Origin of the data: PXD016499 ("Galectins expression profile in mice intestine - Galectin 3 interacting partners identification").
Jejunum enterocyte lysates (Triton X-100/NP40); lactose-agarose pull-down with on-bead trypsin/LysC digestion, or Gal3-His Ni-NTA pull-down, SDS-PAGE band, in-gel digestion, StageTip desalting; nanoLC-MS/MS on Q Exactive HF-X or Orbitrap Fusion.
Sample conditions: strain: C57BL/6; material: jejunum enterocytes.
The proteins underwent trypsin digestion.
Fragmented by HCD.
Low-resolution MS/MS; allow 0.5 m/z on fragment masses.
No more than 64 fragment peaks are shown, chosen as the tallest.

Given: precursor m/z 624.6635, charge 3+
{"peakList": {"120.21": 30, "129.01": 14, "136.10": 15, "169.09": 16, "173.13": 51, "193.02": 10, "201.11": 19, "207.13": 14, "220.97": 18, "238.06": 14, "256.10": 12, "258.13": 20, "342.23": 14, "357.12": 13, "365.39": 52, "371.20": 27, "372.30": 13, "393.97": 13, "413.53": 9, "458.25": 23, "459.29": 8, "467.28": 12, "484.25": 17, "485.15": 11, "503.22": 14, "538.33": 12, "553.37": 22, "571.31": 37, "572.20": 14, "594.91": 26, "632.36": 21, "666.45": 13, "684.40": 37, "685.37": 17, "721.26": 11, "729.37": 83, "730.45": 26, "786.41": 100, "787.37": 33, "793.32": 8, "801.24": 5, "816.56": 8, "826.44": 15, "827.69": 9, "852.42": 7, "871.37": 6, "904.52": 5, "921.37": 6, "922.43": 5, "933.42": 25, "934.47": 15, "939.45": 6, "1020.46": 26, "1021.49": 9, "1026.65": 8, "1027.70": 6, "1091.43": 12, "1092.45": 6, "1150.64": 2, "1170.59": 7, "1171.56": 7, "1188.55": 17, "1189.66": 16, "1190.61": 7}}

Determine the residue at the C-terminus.
Lysine (K).

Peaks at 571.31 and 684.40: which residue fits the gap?
The gap comes to 113.09. The residue that fits is leucine or isoleucine (L/I), residue mass 113.08.

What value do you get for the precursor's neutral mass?
By the relation M = (m/z − 1.00728) × 3, M is 1870.969 Da.

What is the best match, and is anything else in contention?
1. TVQELLPASFGPEDLQK | near certain, 99%

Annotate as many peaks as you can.
ion	m/z
imm F	120.21
a2	173.13
b2	201.11
y2-NH3	258.13
y6²⁺	365.39
y3-NH3	371.20
y7²⁺	393.97
b4	458.25
b4 13C	459.29
y8²⁺	467.28
y4	503.22
b5-H2O	553.37
b5	571.31
b5 13C	572.20
y11²⁺	594.91
y5	632.36
b6-H2O	666.45
b6	684.40
y6	729.37
y6 13C	730.45
y7	786.41
y7 13C	787.37
b8	852.42
y8	933.42
y8 13C	934.47
b9	939.45
y9	1020.46
y9 13C	1021.49
y10	1091.43
y10 13C	1092.45
y11-H2O	1170.59
y11	1188.55
y11 13C	1189.66

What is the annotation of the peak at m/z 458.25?
m/z 458.25 corresponds to b4, i.e. the first 4 residues (TVQE), charge 1+.

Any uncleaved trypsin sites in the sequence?
Zero missed sites.

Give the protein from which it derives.
Cytidine deaminase (Cda, P56389), residues 128 to 144.